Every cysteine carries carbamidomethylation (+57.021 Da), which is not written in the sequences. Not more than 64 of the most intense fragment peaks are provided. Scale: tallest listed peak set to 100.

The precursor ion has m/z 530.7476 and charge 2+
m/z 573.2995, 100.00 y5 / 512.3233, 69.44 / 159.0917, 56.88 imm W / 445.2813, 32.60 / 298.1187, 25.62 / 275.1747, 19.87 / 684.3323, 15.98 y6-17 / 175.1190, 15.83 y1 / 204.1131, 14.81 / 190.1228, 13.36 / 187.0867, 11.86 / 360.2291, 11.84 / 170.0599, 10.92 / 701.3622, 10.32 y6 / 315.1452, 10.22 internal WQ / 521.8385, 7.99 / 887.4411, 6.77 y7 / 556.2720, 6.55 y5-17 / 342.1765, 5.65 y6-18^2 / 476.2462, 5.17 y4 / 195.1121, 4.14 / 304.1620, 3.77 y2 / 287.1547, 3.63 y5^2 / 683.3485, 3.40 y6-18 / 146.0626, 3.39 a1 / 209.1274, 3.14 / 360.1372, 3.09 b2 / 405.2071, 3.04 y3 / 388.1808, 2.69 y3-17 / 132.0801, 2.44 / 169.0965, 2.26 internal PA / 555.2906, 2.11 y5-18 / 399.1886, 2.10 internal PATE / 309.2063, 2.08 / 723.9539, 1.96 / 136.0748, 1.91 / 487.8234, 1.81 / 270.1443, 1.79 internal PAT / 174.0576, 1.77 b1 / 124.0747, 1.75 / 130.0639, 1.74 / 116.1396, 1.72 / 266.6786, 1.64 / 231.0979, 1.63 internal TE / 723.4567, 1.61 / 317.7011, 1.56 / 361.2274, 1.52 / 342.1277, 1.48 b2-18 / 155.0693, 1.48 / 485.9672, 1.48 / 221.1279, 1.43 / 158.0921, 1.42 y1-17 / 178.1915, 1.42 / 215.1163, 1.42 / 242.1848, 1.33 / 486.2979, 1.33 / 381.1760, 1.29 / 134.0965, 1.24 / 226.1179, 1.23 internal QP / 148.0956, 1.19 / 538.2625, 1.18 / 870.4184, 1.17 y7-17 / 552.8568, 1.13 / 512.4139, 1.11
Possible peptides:
  [+42.0106]-MWQPATER, probability 0.99
Chemical formula: C46H69N13O14S; Theoretical neutral mass: 1059.4808 Da; Error: -0.1 ppm; Intensity explained: 51%; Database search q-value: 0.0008; Source protein: PTB-containing, cubilin and LRP1-interacting protein (Pid1, Q3UBG2); Protein positions: 1-8; Observed mass: 1059.481 Da

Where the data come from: The sample is from Mus musculus. Recorded for this sample: strain: C57BL/6; material: primary cortical neurons (embryonic, 7 days in vitro); medium: neurobasal medium with B27; extract: N-terminal peptide enrichment (TAILS); fraction: fraction 1. Peptides were produced with trypsin as the protease. Fragmentation by HCD; spectra measured on LTQ Orbitrap.